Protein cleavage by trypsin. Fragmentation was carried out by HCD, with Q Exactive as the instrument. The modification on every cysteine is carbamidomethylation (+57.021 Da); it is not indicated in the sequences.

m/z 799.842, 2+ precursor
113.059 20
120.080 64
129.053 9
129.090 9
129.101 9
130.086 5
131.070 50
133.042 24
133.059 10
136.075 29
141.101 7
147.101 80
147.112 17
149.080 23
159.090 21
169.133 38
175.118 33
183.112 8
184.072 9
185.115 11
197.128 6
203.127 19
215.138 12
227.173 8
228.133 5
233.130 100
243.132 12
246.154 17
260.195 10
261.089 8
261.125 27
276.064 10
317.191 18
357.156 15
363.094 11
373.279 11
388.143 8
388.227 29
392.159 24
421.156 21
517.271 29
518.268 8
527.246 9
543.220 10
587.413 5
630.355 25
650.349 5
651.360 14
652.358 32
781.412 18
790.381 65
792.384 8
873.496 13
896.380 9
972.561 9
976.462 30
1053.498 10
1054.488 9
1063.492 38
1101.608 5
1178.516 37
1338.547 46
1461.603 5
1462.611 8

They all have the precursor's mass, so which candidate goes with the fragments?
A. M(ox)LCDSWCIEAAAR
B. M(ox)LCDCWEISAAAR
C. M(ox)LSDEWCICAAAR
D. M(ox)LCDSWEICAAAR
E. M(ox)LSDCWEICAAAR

Candidate A, M(ox)LCDSWCIEAAAR.

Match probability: 0.99
Annotation: 175.118 (y1); 246.154 (y2); 317.191 (y3); 388.227 (y4); 517.271 (y5); 630.355 (y6); 790.381 (y7); 976.462 (y8); 1063.492 (y9); 1178.516 (y10); 1338.547 (y11); 261.125 (b2); 421.156 (b3); 197.128 (b2-CH4SO); 357.156 (b3-CH4SO); 233.130 (a2); 215.138 (internal IE-CO); 243.132 (internal IE); 276.064 (internal CD); 363.094 (internal CDS); 133.042 (Imm-C(cam)); 159.090 (Imm-W)